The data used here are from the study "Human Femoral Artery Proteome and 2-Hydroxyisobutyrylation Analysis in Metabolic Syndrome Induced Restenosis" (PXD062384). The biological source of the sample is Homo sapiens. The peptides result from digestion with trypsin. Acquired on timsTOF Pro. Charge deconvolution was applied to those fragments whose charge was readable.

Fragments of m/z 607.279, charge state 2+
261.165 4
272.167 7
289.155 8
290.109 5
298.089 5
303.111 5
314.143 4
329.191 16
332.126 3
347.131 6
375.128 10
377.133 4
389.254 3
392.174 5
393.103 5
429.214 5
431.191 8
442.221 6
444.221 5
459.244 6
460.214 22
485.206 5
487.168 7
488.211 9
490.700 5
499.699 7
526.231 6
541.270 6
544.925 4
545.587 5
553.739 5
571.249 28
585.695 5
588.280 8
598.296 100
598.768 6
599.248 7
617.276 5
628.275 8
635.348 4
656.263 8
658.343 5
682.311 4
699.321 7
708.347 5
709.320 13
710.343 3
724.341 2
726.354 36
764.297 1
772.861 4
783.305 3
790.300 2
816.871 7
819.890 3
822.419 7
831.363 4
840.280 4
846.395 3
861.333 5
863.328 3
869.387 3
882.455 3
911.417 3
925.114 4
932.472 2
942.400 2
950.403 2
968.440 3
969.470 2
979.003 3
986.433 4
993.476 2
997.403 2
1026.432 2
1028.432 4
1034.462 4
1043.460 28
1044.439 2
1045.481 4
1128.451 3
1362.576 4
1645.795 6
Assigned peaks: y2 272.17, y3 329.19, y4 444.22, y5 541.27, y6 598.30, y7 726.35, y10 1043.46, b5 488.21, b10 942.40, y7-18 708.35, y7-17 709.32, y10-17 1026.43, b6-17 599.25, b7-17 656.26, p-17(2+) 598.77, int LD(-18.01)GY 431.19
Putative peptide: GLD(-18.01)GYQGPDGPR
Match probability: 0.85
Chemical formula: C52H76N16O18
Cleavages seen: 7 of 11
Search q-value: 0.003
From protein: Collagen alpha-2(IV) chain (COL4A2, P08572)
Precursor neutral mass: 1212.543 Da